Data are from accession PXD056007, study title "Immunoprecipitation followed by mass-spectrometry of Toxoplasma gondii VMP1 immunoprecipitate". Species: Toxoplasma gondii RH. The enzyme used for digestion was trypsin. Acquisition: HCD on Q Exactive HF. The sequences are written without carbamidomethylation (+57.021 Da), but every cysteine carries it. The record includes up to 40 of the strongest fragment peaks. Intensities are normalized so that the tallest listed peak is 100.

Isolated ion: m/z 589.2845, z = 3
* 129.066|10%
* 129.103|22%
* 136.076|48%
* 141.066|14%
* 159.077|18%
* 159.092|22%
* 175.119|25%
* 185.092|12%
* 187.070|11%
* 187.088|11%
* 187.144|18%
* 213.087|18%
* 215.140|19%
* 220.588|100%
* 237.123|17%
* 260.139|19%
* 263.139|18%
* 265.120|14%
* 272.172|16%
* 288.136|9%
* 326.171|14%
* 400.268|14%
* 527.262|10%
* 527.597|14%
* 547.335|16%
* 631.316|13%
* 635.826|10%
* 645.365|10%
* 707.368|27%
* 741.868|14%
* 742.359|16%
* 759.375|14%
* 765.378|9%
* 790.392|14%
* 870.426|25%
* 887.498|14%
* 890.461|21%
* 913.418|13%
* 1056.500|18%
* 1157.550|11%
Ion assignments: y1 175.119; y2 272.172; y3 400.268; y4 547.335; y5 707.368; y6 870.426; y7 1056.500; y8 1157.550; y9^2+ 635.826; y11^2+ 741.868; y12^2+ 790.392; y12^3+ 527.262; b2 187.070; a2 159.077; internal-PDL 326.171; imm Y 136.076; imm W 159.092; y12^3+ isotope 527.597
Call: GEPPDLTWYCFKPR
Estimated probability: 0.99
Modifications: only the fixed ones; Formula: C82H116N20O22S; Precursor mass error: +1.3 ppm; Share of listed intensity explained: 44%; Source protein: Apical membrane antigen 1 (AMA1, B6KAM0); Precursor neutral mass: 1764.832 Da; Stretches of unproven order: G1-E2, P4-D5